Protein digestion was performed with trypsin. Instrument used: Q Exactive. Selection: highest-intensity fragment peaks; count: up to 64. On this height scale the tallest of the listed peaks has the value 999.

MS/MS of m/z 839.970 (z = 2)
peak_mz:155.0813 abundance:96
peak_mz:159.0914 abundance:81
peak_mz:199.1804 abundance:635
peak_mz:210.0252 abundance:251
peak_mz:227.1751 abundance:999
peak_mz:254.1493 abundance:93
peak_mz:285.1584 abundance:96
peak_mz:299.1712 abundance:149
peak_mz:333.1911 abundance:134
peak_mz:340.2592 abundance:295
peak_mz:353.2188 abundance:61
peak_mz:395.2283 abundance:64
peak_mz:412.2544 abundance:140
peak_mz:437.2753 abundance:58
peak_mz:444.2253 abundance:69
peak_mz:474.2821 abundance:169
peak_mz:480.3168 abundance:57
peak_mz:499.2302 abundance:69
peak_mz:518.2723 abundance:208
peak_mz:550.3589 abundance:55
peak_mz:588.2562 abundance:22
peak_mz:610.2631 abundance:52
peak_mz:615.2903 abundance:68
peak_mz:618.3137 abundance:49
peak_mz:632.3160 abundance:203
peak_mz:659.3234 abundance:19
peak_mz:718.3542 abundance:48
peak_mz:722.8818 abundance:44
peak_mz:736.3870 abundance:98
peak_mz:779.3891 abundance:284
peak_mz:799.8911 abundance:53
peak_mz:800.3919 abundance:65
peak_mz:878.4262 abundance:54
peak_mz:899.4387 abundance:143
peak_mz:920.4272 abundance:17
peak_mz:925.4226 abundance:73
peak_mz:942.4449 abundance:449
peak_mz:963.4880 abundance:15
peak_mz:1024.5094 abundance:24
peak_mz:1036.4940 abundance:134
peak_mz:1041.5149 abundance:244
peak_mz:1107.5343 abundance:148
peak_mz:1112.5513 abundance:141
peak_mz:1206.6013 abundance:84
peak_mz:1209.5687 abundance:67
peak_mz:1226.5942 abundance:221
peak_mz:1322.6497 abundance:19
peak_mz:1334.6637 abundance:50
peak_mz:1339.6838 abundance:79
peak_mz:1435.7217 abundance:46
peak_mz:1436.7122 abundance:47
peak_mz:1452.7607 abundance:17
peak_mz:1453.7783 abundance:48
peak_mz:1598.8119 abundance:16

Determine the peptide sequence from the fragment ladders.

Precursor m/z = 839.970, charge = 2+, neutral mass = 1677.925 Da.

Series: y; read from: C-terminus; start: water plus a proton (19.018):
y2 333.1911: +314.1733 = maybe K + W; order not shown
y4 518.2723: +185.0812 = maybe A + N, or G + Q; order not shown
y5 632.3160: +114.0437 = N
y6 779.3891: +147.0731 = F
y7 942.4449: +163.0558 = Y
y8 1041.5149: +99.0700 = V
y9 1112.5513: +71.0364 = A
y10 1226.5942: +114.0429 = N
y11 1339.6838: +113.0896 = L/I
y12 1452.7607: +113.0769 = L/I
Final y -> MH+: 226.17 = a mass that would fit L/I + L/I

b ladder, read from the N-terminal end, beginning with a proton (1.007):
b2 227.1751: +226.1678 = a mass that would fit L/I + L/I
b3 340.2592: +113.0841 = L/I

Sequence with mass gaps: <226.1678>LLNAVYFN<185.0812><314.1733>. I and L are not distinguished.

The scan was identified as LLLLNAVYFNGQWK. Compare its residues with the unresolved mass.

LL weighs 226.168, for the gap of 226.1678.
GQ weighs 185.080, for the gap of 185.0812.
WK weighs 314.174, for the gap of 314.1733.
Calculated mass 1677.924 Da; observed 1677.925 Da.

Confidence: near certain
Fragment annotation: 159.0914 -> imm W | 199.1804 -> a2 | 227.1751 -> b2 | 299.1712 -> internal LNA | 333.1911 -> y2 | 340.2592 -> b3 | 412.2544 -> internal LLNA | 444.2253 -> y3-NH3 | 518.2723 -> y4 | 550.3589 -> b5-NH3 | 615.2903 -> y5-NH3 | 632.3160 -> y5 | 779.3891 -> y6 | 925.4226 -> y7-NH3 | 942.4449 -> y7 | 1041.5149 -> y8 | 1112.5513 -> y9 | 1209.5687 -> y10-NH3 | 1226.5942 -> y10 | 1322.6497 -> y11-NH3 | 1339.6838 -> y11 | 1452.7607 -> y12